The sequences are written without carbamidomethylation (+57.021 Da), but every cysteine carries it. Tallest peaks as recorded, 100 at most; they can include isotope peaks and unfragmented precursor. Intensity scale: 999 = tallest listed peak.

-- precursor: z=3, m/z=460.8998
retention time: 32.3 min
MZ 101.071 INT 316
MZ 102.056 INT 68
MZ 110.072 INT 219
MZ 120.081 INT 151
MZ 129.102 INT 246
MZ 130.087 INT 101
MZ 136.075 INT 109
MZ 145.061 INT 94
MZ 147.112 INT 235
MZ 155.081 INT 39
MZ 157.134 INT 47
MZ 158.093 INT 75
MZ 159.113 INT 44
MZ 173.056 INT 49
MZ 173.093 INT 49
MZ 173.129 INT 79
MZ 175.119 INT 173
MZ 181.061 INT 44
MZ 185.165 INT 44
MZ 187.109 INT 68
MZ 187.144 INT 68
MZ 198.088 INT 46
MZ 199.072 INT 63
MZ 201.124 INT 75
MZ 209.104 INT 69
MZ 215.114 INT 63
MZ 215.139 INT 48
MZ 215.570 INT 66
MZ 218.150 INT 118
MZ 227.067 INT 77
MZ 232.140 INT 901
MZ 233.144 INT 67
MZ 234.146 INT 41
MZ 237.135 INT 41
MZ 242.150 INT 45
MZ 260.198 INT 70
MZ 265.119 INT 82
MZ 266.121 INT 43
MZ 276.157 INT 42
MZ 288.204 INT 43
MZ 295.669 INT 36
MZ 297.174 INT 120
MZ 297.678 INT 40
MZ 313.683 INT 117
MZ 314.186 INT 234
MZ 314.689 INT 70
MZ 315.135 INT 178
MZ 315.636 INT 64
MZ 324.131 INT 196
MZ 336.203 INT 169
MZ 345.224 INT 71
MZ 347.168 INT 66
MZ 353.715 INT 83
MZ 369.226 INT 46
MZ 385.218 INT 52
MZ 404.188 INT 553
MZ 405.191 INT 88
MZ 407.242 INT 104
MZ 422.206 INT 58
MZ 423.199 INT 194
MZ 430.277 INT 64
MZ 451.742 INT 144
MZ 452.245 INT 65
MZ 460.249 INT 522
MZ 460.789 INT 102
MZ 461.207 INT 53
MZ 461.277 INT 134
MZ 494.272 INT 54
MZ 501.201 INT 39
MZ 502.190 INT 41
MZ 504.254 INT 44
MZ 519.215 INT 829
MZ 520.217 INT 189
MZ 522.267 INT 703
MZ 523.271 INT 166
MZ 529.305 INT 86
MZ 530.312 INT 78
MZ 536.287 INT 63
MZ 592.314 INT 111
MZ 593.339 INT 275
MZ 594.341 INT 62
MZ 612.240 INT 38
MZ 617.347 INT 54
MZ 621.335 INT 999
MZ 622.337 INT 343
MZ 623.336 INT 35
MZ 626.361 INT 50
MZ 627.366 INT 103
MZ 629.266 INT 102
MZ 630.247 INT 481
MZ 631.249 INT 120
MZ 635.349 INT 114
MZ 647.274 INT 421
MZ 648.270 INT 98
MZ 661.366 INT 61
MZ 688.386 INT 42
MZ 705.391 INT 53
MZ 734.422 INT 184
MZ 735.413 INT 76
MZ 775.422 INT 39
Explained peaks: 101.071 Imm-Q, 110.072 Imm-H, 145.061 DG-CO internal, 158.093 y1-NH3+, 173.056 DG internal, 175.119 y1+, 209.104 HA internal, 215.114 y2-NH3+, 232.140 y2+, 233.144 y2+ iso1, 237.135 VH internal, 242.150 LQ internal, 315.135 y6-H2O++, 315.636 y6-H2O++ iso1, 324.131 HAD internal, 336.203 b3+, 347.168 y3+, 404.188 y4+, 405.191 y4+ iso1, 407.242 b4+, 423.199 VHAD internal, 494.272 a5+, 501.201 y5-H2O+, 502.190 y5-NH3+, 504.254 b5-H2O+, 519.215 y5+, 520.217 y5+ iso1, 522.267 b5+, 523.271 b5+ iso1, 593.339 a6+, 594.341 a6+ iso1, 621.335 b6+, 622.337 b6+ iso1, 623.336 b6+ iso2, 629.266 y6-H2O+, 630.247 y6-NH3+, 631.249 y6-NH3+ iso1, 647.274 y6+, 734.422 b7+
Candidate peptides:
1) VVHADVLQDGDGR - 99%
Elemental formula: C57H93N19O21
Monoisotopic mass: 1379.6793 Da
Precursor error: -1.3 ppm
Share of listed intensity explained: 63%
Bond coverage: 10 of 12
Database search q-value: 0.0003
Source protein: RRM domain-containing protein (Esi_0174_0047, D8LGN3)
Protein's organism: Ectocarpus siliculosus
Precursor neutral mass: 1379.678 Da

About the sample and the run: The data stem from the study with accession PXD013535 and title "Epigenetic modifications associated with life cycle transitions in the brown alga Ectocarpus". The origin of the sample is Ectocarpus siliculosus. Sample details: strain: Ec32; material: histones from isolated nuclei; extract: acid-extracted histones, SDS-PAGE gel band, protease digest. The proteins had been digested by trypsin. Acquired on Q Exactive HF-X with HCD.